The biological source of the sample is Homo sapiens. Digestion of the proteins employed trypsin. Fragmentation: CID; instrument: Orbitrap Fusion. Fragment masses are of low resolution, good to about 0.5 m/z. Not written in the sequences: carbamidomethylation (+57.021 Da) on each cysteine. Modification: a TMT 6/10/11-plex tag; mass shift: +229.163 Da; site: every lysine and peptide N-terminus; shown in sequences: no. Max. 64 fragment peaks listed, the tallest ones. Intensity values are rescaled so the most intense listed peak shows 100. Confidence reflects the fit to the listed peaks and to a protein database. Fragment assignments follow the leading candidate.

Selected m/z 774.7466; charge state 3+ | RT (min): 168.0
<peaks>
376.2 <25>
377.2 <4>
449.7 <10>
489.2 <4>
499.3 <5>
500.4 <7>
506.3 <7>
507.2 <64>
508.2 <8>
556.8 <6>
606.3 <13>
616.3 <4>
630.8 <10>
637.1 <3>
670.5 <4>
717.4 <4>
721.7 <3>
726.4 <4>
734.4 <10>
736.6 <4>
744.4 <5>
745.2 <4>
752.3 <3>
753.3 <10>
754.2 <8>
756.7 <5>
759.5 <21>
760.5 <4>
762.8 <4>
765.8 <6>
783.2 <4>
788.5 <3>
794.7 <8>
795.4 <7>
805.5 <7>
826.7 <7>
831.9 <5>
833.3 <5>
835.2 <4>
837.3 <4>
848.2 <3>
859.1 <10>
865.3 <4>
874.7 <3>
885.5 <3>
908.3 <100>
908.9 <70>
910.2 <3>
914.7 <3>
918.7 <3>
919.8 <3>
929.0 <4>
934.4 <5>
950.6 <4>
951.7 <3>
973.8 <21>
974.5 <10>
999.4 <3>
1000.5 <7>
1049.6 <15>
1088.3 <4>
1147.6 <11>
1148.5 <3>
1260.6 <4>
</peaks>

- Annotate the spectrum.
  376.2 y1 | 507.2 y2 | 606.3 y3 | 734.4 y4 | 805.5 y5 | 616.3 b4 | 1000.5 b8 | 1147.6 b9 | 1260.6 b10 | 630.8 b10++ | 759.5 b12++ | 794.7 b13++ | 859.1 b14++ | 908.3 b15++ | 973.8 b16++ | 717.4 y4-NH3 | 753.3 y11-NH3++ or y11-H2O++ | 377.2 y1 iso1 | 508.2 y2 iso1 | 1148.5 b9 iso1

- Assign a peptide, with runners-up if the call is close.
  PGTMSPEAFLQEAQVMK
Confidence in the match: 99%

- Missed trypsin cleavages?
  There are none.

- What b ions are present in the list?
  b4, b8, b9, b10, b12, b13, b14, b15 and b16.

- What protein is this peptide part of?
  Proto-oncogene tyrosine-protein kinase Src (SRC, P12931), residues 302 to 318.